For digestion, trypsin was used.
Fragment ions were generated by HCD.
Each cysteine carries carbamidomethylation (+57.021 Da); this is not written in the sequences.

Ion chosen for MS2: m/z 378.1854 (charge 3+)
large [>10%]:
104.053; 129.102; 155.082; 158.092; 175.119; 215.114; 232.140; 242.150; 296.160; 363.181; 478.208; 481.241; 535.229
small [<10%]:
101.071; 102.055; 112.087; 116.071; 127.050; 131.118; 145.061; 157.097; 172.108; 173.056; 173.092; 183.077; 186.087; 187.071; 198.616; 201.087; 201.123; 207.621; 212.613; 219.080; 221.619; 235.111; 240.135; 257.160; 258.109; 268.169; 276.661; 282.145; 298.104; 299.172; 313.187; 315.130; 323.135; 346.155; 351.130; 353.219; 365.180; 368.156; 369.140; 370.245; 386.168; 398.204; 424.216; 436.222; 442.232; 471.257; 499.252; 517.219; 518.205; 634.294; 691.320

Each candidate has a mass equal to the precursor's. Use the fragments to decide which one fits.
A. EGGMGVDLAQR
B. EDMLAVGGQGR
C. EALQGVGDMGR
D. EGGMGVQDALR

Answer: C
b and y ion matches: 2 for A, 2 for B, 10 for C and 2 for D.

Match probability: 99%
Peak identities: 101.071 -> Q immonium | 102.055 -> a1 | 104.053 -> M immonium | 112.087 -> R-NH3 immonium | 129.102 -> int(GV-CO) | 145.061 -> int(GD-CO) | 157.097 -> int(GV) | 158.092 -> y1-NH3 | 173.056 -> int(GD) | 173.092 -> a2 | 175.119 -> y1 | 183.077 -> b2-H2O | 186.087 -> int(QG) | 201.087 -> b2 | 215.114 -> y2-NH3 | 232.140 -> y2 | 242.150 -> int(LQ) | 296.160 -> b3-H2O | 299.172 -> int(LQG) | 313.187 -> int(ALQ) | 346.155 -> y3-NH3 | 363.181 -> y3 | 424.216 -> b4-H2O | 442.232 -> b4 | 471.257 -> a5 | 478.208 -> y4 | 481.241 -> b5-H2O | 499.252 -> b5 | 517.219 -> y5-H2O | 518.205 -> y5-NH3 | 535.229 -> y5 | 634.294 -> y6 | 691.320 -> y7